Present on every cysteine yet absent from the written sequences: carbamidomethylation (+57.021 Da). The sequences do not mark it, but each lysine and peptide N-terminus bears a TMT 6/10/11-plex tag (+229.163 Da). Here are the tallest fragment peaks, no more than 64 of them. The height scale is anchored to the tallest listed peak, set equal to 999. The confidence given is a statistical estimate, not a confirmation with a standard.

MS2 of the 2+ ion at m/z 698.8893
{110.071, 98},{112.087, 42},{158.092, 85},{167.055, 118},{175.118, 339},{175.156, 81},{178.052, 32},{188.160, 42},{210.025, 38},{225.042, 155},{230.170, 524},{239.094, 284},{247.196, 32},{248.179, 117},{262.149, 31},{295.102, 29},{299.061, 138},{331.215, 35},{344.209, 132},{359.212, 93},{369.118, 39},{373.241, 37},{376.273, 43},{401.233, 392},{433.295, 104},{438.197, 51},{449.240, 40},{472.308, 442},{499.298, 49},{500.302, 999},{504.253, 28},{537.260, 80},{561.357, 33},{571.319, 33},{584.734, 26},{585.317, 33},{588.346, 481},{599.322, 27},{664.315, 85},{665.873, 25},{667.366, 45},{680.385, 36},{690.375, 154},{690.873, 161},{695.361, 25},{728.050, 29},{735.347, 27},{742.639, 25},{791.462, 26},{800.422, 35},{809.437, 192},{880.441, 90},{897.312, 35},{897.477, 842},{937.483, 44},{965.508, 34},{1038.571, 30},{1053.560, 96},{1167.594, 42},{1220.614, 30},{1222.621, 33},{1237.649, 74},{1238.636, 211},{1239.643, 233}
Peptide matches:
1) NGVPPDQVSVR (99%)
PTMs: only the fixed ones | Formula: C57[13C]4H102N17[15N]O19 | Calculated mass: 1395.7673 Da | Cleavages seen: 7 of 10
Assignments: 112.09 is imm R-17 | 158.09 is y(1)-17 | 175.12 is y(1) | 230.17 is tag ion | 344.21 is b(1) | 373.24 is a(2) | 401.23 is b(2) | 438.20 is int PPDQ | 449.24 is y(8)^2+ | 472.31 is a(3) | 500.30 is b(3) | 571.32 is y(5)-17 | 588.35 is y(5) | 690.38 is precursor-17^2+ | 690.87 is precursor-17^2+ isotope | 800.42 is y(7) | 809.44 is b(6) | 880.44 is y(8)-17 | 897.48 is y(8) | 937.48 is b(7) | 1053.56 is y(10)

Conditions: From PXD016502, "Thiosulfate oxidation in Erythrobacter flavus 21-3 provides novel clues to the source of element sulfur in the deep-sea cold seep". The sample was prepared from Qipengyuania flava. The study asks how the cold-seep bacterium Erythrobacter flavus 21-3, which lacks the Sox complex, oxidises thiosulfate and makes zero-valent sulfur. TMT proteomics compared cells grown in 2216E medium with or without 40 mM thiosulfate, harvested at 18 h and 36 h, in three biological replicates. Candidate genes were then tested with knockout mutants. Sample details: strain: 21-3; genome: CP032228; material: cells; genotype: wild type; medium: 2216E marine broth in artificial seawater. Cleaved with trypsin. Spectra were recorded on Q Exactive Plus using HCD fragmentation.